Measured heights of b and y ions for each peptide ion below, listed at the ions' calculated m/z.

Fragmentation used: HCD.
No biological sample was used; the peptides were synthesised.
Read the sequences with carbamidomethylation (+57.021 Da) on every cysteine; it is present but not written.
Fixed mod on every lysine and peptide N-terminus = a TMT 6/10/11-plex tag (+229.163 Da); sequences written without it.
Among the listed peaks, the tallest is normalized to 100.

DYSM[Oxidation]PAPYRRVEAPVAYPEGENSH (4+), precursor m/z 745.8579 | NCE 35
156.077 100 y1
243.109 26 y2
345.197 10 b1
357.152 10 y3
385.159 11 y7(2+)
466.691 1 y8(2+)
486.194 1 y4
508.260 3 b2
543.216 9 y5
570.954 6 b12(3+)
594.633 1 b13(3+)
595.292 5 b3
626.984 2 b14(3+)
660.007 3 b15(3+)
672.258 2 y6
683.686 8 b16(3+)
738.040 9 b17(3+)
742.328 6 b4
769.311 12 y7
813.405 3 b19(3+)
832.412 2 b20(3+)
875.427 4 b21(3+)
913.441 2 b22(3+)
942.452 2 b23(3+)

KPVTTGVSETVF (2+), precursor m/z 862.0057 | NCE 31
166.086 2 y1
265.155 3 y2
521.837 18 b6(2+)
571.371 34 b7(2+)
587.428 21 b1
614.887 30 b8(2+)
679.408 69 b9(2+)
729.932 100 b10(2+)
779.466 19 b11(2+)
783.549 4 b3
884.597 4 b4
985.645 3 b5
1042.666 5 b6
1136.583 1 y11
1141.734 11 b7
1228.767 4 b8
1357.809 8 b9
1458.857 4 b10

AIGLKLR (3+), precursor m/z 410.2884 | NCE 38
175.119 56 y1
288.203 5 y2
301.207 21 b1
323.234 2 y3(2+)
379.776 2 y4(2+)
408.287 7 y5(2+)
414.291 11 b2
464.829 14 y6(2+)
471.331 100 b5(2+)
527.873 19 b6(2+)
584.397 8 b4
758.545 1 y4
815.566 3 y5
928.651 1 y6

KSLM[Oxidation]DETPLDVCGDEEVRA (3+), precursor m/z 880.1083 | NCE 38
246.156 18 y2
294.218 12 b1(2+)
337.734 27 b2(2+)
345.224 77 y3
394.276 38 b3(2+)
467.793 10 b4(2+)
474.267 27 y4
525.307 62 b5(2+)
587.428 40 b1
589.828 60 b6(2+)
603.310 100 y5
640.352 45 b7(2+)
674.460 12 b2
680.314 10 y12(2+)
718.337 10 y6
745.420 8 b9(2+)
775.358 52 y7
787.544 15 b3
802.934 22 b10(2+)
935.389 77 y8
1034.457 98 y9
1149.484 70 y10
1262.568 30 y11
1359.621 80 y12
1589.711 8 y14

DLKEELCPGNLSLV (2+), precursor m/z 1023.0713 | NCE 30
231.170 3 y2
345.197 11 b1
458.281 2 b2
673.873 43 b7(2+)
699.404 28 y7
722.400 3 b8(2+)
750.910 13 b9(2+)
794.434 7 y12(2+)
807.932 100 b10(2+)
815.539 4 b3
850.976 9 y13(2+)
859.434 6 y8
864.474 89 b11(2+)
907.990 82 b12(2+)
944.582 4 b4
964.532 35 b13(2+)
1073.624 8 b5
1186.708 11 b6
1346.739 21 b7
1500.813 1 b9
1614.856 2 b10
1700.945 1 y13

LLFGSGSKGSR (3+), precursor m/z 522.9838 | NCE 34
175.119 73 y1
319.172 6 y3
338.719 6 y4(2+)
343.254 73 b1
382.235 6 y5(2+)
410.746 12 y6(2+)
454.262 9 y7(2+)
456.338 61 b2
482.772 27 y8(2+)
556.307 67 y9(2+)
603.407 18 b3
612.849 100 y10(2+)
624.889 36 b8(2+)
653.400 27 b9(2+)
660.428 24 b4
696.916 67 b10(2+)
747.460 12 b5
804.482 6 b6
964.537 6 y8
1111.606 3 y9

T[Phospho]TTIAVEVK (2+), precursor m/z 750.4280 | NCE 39
376.276 100 y1
411.184 21 b1
475.344 60 y2
604.387 53 y3
703.455 39 y4
774.492 48 y5
797.401 9 b5
887.576 15 y6
896.469 4 b6
988.624 12 y7
1089.672 19 y8

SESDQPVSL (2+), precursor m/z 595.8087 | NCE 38
132.102 9 y1
219.134 22 y2
317.202 3 b1
415.255 4 y4
446.245 10 b2
533.277 7 b3
648.304 59 b4
776.362 100 b5
873.415 5 b6
874.415 2 y8
972.484 6 b7

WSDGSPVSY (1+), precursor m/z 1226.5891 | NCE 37
182.081 2 y1
269.113 5 y2
416.250 45 b1
465.234 4 y4
503.282 21 b2
618.308 100 b3
675.330 39 b4
762.362 41 b5
859.415 6 b6
958.483 6 b7
1045.515 2 b8

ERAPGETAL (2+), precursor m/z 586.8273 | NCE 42
132.102 53 y1
203.139 42 y2
304.187 3 y3
342.206 4 b4(2+)
359.213 16 b1
370.716 15 b5(2+)
433.229 1 y4
435.238 100 b6(2+)
485.761 59 b7(2+)
515.314 24 b2
521.280 24 b8(2+)
586.351 10 b3
658.341 3 y7
740.425 6 b5
814.442 7 y8
869.468 16 b6
970.516 7 b7
1041.553 2 b8

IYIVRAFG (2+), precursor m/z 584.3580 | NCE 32
223.108 47 y2
294.145 8 y3
343.254 98 b1
437.789 100 b5(2+)
450.246 8 y4
473.308 24 b6(2+)
506.318 41 b2
546.842 46 b7(2+)
549.314 17 y5
619.402 81 b3
662.398 20 y6
718.470 33 b4
825.462 95 y7